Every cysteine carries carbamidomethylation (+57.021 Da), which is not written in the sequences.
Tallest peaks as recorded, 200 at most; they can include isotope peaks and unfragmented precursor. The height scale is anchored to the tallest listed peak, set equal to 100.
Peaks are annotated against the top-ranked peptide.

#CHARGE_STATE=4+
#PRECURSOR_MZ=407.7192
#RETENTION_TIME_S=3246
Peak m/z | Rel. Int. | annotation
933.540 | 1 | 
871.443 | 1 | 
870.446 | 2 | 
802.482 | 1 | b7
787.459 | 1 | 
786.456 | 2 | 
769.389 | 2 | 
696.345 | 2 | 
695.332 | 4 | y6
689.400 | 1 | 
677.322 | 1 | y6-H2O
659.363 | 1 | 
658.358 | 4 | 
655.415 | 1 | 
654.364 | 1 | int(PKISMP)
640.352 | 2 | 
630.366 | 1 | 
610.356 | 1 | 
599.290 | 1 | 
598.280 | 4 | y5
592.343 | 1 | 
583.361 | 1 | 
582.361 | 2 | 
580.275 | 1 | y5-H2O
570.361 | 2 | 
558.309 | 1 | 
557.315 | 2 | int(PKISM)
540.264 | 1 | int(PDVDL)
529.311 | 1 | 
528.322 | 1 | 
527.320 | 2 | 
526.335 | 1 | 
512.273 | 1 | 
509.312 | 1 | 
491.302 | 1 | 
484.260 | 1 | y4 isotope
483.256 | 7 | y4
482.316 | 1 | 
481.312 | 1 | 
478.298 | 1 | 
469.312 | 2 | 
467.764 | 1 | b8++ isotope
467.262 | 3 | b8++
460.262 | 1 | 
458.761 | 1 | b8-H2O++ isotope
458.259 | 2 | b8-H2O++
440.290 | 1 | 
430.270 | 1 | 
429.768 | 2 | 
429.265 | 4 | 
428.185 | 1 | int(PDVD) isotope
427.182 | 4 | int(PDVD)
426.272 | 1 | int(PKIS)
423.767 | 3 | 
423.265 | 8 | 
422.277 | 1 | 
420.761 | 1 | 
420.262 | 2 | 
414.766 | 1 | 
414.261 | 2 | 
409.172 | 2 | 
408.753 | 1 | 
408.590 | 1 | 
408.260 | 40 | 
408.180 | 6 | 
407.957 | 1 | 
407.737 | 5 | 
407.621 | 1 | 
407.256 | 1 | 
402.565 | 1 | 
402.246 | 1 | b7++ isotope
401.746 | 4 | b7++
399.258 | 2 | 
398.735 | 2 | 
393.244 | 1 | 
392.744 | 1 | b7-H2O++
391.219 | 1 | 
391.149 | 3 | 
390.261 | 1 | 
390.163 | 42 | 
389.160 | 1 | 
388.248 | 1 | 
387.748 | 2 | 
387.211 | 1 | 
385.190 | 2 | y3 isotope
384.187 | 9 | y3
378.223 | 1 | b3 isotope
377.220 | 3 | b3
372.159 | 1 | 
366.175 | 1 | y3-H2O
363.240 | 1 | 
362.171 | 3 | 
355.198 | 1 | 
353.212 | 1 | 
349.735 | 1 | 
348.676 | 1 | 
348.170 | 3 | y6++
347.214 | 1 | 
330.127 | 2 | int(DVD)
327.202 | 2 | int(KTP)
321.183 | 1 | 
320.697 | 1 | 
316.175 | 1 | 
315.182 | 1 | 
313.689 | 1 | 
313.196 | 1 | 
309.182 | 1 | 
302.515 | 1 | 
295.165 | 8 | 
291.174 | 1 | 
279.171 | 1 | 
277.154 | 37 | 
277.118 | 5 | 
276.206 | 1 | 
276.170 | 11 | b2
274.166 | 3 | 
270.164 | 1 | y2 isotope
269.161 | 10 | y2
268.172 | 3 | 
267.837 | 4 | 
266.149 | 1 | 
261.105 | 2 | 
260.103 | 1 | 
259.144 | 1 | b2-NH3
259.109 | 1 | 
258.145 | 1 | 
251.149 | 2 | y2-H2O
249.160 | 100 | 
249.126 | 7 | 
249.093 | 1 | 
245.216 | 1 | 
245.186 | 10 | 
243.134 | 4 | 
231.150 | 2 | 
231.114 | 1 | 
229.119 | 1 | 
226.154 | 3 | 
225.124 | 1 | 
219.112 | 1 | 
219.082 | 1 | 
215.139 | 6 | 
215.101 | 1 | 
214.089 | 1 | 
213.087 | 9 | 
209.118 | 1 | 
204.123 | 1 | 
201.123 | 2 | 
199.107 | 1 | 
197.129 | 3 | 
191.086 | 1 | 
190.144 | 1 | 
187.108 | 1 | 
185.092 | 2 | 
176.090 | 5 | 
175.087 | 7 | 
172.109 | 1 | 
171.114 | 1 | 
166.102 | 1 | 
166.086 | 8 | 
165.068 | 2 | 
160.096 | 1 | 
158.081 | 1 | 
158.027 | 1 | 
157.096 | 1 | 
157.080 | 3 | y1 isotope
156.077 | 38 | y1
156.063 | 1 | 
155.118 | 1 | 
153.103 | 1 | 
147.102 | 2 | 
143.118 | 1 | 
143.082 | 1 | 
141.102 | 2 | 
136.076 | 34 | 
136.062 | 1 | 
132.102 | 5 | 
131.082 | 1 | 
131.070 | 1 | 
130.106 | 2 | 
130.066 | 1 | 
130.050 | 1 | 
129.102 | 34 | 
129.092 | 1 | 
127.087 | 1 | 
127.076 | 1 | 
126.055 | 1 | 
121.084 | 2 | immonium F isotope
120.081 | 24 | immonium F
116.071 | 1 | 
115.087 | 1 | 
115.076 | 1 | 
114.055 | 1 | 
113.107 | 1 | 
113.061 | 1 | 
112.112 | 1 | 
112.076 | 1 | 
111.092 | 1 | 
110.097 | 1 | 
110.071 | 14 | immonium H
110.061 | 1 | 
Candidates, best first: {"FKTPKISMPDVDLH": "99%"}
Modified residues: none
Molecular formula: C74H118N18O21S
Theoretical neutral mass: 1626.8440 Da
Mass error: +2.3 ppm
Intensity explained: 24%
Cleavages seen: 9 of 13
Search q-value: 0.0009
Protein's organism: Homo sapiens
Order not fixed by the main ion series: F1-K2, P4-S7

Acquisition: The sample derives from Homo sapiens. Cell pellets lysed in CHAPS buffer; HLA-I complexes immunoprecipitated with W6/32 on magnetic protein A beads; acid elution, C18 cleanup, stepwise acetonitrile fractions pooled into three pools; nanoLC C18 90-min gradient, Orbitrap Exploris 480 DDA, HCD. Sample details: strain: BT245; material: cells; genotype: H3K27M knockout (mutant H3F3A allele disrupted); health: diffuse midline glioma, H3K27-altered; treatment: untreated; medium: tumour stem medium; extract: HLA class I immunoprecipitation (W6/32). No digest: the peptides were measured without adding a protease. Recorded with HCD fragmentation (instrument: Orbitrap Exploris 480).